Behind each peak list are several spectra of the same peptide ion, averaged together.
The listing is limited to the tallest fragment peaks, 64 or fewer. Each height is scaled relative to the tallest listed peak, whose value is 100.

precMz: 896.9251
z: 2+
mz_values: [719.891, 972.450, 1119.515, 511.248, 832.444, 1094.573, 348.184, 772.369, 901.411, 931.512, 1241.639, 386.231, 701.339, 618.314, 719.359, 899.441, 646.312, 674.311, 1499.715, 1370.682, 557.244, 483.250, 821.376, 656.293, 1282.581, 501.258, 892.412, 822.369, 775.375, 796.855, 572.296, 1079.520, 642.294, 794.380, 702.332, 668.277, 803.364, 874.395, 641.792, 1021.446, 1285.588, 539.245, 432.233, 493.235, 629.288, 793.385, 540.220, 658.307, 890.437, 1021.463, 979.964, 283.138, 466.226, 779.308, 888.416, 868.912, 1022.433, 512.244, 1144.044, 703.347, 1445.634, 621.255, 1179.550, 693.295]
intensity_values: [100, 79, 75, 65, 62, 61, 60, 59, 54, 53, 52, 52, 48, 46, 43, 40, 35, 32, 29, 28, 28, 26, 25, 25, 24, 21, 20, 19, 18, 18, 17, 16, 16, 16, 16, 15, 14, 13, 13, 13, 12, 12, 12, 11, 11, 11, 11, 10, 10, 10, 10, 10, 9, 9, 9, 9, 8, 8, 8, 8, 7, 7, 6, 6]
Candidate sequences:
1) SLFYYFAEAEADPAAK (confident)
Modifications: none
Elemental formula: C85H117N17O26
Residues whose order the peaks leave open: S1-L2, P13-K16
Fragment annotation:
  348.18 b3
  386.23 y4
  483.25 y5-H2O
  493.24 b4-H2O
  501.26 y5
  511.25 b4
  512.24 b4 isotope
  572.30 y6
  621.26 FYYF internal
  641.79 y12 2+
  642.29 y12 2+ isotope
  646.31 a5
  656.29 b5-H2O
  674.31 b5
  701.34 y7
  702.33 y7 isotope
  703.35 y7 2nd isotope
  772.37 y8
  793.39 a6
  796.86 y14 2+
  803.36 b6-H2O
  821.38 b6
  822.37 b6 isotope
  874.40 b7-H2O
  892.41 b7
  901.41 y9
  972.45 y10
  1021.46 b8
  1119.52 y11
  1282.58 y12
  1445.63 y13

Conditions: The sample under study is from Zea mays. Fragmentation = CID.